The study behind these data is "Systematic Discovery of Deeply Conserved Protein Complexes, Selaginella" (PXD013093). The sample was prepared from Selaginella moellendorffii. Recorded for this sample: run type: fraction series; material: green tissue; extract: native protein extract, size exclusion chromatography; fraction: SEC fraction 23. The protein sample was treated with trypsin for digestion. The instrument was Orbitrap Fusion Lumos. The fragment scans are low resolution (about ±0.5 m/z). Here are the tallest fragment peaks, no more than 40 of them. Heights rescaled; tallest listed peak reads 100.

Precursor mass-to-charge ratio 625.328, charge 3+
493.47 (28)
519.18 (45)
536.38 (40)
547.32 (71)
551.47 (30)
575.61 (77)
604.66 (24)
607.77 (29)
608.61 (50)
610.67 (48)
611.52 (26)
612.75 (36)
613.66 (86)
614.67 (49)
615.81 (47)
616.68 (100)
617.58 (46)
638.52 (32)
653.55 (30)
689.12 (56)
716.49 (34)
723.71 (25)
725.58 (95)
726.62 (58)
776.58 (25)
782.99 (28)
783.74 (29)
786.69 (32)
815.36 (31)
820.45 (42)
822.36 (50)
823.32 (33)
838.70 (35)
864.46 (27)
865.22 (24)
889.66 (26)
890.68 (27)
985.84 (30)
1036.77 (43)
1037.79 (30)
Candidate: SQGVEQFLFISSAGIYK
Assignment confidence: 90%
Also possible: none found
Molecular formula: C87H132N20O26 | Intensity explained: 33% | Measured neutral mass: 1872.962 Da
Ion assignments:
725.58 y7
575.61 b10²⁺
519.18 b9²⁺
1036.77 b9
838.70 y8
638.52 y6
1037.79 b9 isotope
985.84 y9
551.47 y5
782.99 b15²⁺
493.47 y9²⁺
864.46 b16²⁺
889.66 b8
776.58 b7